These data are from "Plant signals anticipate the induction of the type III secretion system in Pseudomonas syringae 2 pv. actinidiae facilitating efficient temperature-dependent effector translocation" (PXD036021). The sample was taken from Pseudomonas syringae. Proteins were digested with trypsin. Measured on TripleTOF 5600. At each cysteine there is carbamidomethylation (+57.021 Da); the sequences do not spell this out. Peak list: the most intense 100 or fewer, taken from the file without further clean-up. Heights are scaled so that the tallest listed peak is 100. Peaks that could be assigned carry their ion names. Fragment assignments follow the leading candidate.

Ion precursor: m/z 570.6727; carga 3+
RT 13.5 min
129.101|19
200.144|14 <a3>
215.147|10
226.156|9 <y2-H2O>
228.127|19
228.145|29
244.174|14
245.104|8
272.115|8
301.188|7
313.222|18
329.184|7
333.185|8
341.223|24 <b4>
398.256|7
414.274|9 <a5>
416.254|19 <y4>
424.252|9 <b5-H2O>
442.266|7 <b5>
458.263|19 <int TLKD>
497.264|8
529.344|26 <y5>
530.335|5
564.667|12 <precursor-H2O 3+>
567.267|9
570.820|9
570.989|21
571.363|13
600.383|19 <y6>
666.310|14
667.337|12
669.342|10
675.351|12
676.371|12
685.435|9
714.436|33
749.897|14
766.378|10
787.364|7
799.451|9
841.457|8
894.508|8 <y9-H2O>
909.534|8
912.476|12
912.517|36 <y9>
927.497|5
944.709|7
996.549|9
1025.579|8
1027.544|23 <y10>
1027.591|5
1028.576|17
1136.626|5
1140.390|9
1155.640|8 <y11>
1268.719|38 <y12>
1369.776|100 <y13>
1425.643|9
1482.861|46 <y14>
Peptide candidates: {"GGLITLKDPTNALATPK": "firm, 99%"}
Modifications: none; Molecular formula: C76H132N20O24; Calculated monoisotopic mass: 1708.9723 Da; Error: +14.0 ppm; Intensity explained: 48%; Bonds covered: 9 of 16; Observed mass: 1708.996 Da; Order taken from the database: G1-L3, P9-N11, A14-K17